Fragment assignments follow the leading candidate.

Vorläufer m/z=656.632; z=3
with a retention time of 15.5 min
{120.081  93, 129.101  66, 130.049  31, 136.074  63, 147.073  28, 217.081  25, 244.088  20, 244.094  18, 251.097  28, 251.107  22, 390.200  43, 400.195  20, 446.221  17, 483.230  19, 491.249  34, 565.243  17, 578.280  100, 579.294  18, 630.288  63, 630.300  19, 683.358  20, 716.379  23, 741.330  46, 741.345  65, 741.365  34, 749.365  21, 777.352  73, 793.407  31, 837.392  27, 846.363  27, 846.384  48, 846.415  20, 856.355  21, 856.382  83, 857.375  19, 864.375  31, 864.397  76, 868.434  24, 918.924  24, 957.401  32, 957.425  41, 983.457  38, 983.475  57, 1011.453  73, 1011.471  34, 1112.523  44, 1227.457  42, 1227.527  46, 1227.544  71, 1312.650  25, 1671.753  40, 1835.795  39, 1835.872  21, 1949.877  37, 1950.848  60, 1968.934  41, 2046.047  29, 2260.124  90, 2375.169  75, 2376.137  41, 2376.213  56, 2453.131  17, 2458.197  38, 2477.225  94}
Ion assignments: Imm-F 120.08, Imm-Y 136.07, b2 244.09, y3 390.20, b3 400.20, int STKE 446.22, b4-H2O 483.23, y4 491.25, y5 578.28, b5 630.29, y6 741.35, a6 749.37, b6 777.35, b7-H2O 846.38, y7 856.36, b7 864.38, y8 957.43, a8 983.46, b8 1011.45, b9 1112.52, b10 1227.53, b15 1835.80
Best candidate: DQRTEFSFTDYSTKEN
Confidence: very high, 99%
Backbone bonds with an ion: 12 of 15; Species: Homo sapiens; Order taken from the database: D1-Q2, T4-E5, K14-E15

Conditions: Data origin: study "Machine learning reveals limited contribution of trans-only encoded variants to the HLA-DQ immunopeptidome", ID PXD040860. In terms of species, the sample is from Homo sapiens. Sample details: run type: fraction series; strain: IHW09061; material: HLA-homozygous B lymphoblastoid cells; medium: RPMI with 15% fetal bovine serum and sodium pyruvate; extract: HLA-DQ-bound peptides (SPVL3 antibody affinity eluate); fraction: RP-HPLC fraction 21. Enzyme field: none; sample not digested. Spectrometer: TripleTOF 5600.